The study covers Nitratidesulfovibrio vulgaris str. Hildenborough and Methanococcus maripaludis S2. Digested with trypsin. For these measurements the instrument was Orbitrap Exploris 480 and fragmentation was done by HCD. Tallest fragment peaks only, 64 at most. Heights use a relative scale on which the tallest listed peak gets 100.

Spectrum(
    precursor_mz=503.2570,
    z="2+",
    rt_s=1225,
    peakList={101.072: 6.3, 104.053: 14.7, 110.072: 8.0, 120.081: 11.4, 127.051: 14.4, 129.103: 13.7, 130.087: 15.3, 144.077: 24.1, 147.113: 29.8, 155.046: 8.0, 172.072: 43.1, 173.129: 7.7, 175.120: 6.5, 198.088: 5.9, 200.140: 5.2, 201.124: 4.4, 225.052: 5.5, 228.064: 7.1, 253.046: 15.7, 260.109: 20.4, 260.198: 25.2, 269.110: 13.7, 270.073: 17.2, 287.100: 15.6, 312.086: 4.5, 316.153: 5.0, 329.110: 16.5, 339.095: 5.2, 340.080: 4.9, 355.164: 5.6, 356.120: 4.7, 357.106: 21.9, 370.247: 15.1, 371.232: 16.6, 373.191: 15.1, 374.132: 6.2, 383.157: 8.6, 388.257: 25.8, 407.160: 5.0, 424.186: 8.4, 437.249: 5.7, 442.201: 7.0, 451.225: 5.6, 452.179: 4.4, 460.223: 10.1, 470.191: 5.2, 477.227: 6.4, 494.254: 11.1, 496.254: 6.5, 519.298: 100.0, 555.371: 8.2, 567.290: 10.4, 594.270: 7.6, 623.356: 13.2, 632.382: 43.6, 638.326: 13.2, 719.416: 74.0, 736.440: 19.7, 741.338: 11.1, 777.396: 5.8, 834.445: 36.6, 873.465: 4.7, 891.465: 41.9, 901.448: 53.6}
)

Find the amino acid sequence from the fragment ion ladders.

Given a precursor m/z of 503.2570 and a charge of 2+, the neutral mass equals 1004.499 Da.

Here is the y series, read from the C-terminus and starting from water plus a proton (19.018):
y1 147.113: +128.095 = K
y2 260.198: +113.085 = L/I
y3 388.257: +128.059 = Q
y4 519.298: +131.041 = M
y5 632.382: +113.084 = L/I
y6 719.416: +87.034 = S
y7 834.445: +115.029 = D
y8 891.465: +57.020 = G
Remaining mass between the last y ion and MH+: 114.04 = N

b-ion ladder, read starting at the N-terminus, from a single proton (1.007):
b2 172.072: +171.065 = a gap that fits G + N (order open)
b3 287.100: +115.028 = D
b4 374.132: +87.032 = S

So the match is NGDSLMQIK, and its mass works out to 1004.496 Da. Caveat: nothing in these steps tells L from I.

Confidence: 99%
Peak identities: 101.07 [imm. Q], 104.05 [imm. M], 129.10 [y1-18], 130.09 [y1-17], 144.08 [a2], 147.11 [y1], 155.05 [b2-17], 172.07 [b2], 173.13 [int SL-28], 201.12 [int SL], 260.11 [int MQ], 260.20 [y2], 270.07 [b3-17], 287.10 [b3], 316.15 [int DSL], 356.12 [b4-18], 357.11 [b4-17], 370.25 [y3-18], 371.23 [y3-17], 373.19 [int LMQ], 374.13 [b4], 388.26 [y3], 460.22 [int SLMQ], 470.19 [b5-17], 494.25 [precursor-18(2+)], 519.30 [y4], 632.38 [y5], 719.42 [y6], 834.45 [y7], 891.47 [y8]
Probably mixed in: HEQAAGFMAATYGR (3+, m/z 503.90): 175.12 [y1], 496.25 [y4], 567.29 [y5], 594.27 [b6], 638.33 [y6], 741.34 [b7]